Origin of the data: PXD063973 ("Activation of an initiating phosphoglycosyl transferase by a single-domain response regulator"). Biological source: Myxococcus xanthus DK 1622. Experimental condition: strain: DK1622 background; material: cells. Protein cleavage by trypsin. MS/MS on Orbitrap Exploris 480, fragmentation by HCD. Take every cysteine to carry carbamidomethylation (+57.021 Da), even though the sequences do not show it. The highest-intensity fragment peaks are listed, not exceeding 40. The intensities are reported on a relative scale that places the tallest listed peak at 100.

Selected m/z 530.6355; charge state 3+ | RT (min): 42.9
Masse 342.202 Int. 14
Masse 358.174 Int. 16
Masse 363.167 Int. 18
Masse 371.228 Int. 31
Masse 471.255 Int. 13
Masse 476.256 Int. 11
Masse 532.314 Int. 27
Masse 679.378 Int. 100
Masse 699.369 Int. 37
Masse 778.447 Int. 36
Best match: SAAQILDIVFTNIGK
Confidence: 0.90
Other candidates: none found
Modifications: none; Formula: C72H120N18O22; Theoretical neutral mass: 1588.8825 Da; Precursor mass error: +1.4 ppm; Intensity explained: 86%; Bond coverage: 6 of 14; Observed mass: 1588.885 Da; Residues whose order the peaks leave open: S1-Q4, L6-D7, T11-K15
Annotated peaks: {"342.202": "internal ILD", "358.174": "b4", "363.167": "internal FTN", "471.255": "b5", "532.314": "y5", "679.378": "y6", "699.369": "b7", "778.447": "y7"}